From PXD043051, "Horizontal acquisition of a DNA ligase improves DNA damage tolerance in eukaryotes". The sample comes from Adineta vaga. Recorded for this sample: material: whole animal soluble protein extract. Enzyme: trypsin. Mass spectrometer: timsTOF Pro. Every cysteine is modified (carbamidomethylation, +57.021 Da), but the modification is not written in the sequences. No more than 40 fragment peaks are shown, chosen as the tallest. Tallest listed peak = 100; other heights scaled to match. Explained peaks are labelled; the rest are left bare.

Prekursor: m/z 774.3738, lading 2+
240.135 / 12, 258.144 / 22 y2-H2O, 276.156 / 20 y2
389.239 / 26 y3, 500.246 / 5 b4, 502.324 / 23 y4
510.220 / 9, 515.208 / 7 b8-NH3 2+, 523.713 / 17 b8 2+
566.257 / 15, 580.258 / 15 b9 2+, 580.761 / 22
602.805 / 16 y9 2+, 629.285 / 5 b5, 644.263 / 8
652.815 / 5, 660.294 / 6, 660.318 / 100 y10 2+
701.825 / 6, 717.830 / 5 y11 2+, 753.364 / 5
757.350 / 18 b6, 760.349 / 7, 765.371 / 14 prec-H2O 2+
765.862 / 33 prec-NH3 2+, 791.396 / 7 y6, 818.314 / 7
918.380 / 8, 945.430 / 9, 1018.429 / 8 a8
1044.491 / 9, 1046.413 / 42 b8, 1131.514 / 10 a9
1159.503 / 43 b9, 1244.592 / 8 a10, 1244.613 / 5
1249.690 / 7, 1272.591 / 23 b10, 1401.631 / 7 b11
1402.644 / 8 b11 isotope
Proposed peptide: LDDREQCQ(+0.98)LIEK
Posterior probability: 99%
Next best: -
Modifications: deamidation on Q8
Chemical formula: C63H106N18O25S
Calculated monoisotopic mass: 1546.7297 Da
Mass error: +2.1 ppm
Share of listed intensity explained: 78%
Backbone bonds with an ion: 10 of 11
Measured neutral mass: 1546.733 Da
Residues whose order the peaks leave open: C7-Q8